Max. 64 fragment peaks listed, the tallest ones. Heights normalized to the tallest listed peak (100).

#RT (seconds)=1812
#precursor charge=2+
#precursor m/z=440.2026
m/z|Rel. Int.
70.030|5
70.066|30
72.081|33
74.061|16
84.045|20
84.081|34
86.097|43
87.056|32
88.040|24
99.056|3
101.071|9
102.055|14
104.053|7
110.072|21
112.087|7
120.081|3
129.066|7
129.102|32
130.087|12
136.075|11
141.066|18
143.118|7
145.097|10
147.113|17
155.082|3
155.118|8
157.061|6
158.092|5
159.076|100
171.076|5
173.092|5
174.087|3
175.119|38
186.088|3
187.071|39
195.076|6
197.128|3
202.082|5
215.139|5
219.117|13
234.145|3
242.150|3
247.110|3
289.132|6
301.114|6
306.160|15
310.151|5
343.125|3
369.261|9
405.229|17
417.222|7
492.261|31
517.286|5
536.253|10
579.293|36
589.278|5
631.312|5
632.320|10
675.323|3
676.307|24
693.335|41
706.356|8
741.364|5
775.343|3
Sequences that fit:
- DANSSVMR	99%
Modified residues: none
Molecular formula: C33H58N12O14S
Monoisotopic mass: 878.3916 Da
Precursor mass error: -1.1 ppm
Bonds covered: 6 of 7
Protein: Transportin-3 (Tnpo3, Q6P2B1)
Residues: 790-797
Neutral mass: 878.391 Da
Order not shown by the fragments: D1-A2
Interpreted peaks: 72.081 imm. V; 87.056 imm. N; 88.040 a1; 104.053 imm. M; 112.087 imm. R-NH3; 158.092 y1-NH3; 159.076 a2; 174.087 NS-CO internal; 175.119 y1; 186.088 AN internal; 187.071 b2; 202.082 NS internal; 289.132 y2-NH3; 301.114 b3; 306.160 y2; 405.229 y3; 492.261 y4; 579.293 y5; 675.323 y6-H2O; 676.307 y6-NH3; 693.335 y6

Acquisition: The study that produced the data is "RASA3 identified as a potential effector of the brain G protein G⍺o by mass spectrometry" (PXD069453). Origin (species): Mus musculus. Recorded for this sample: material: whole brain lysate immunoprecipitate; treatment: anti-Gαo IP, GDP; dose: 100 µM nucleotide; extract: gel plug in-gel tryptic digest. Enzyme used for proteolysis: trypsin. Acquisition instrument: Q Exactive Plus.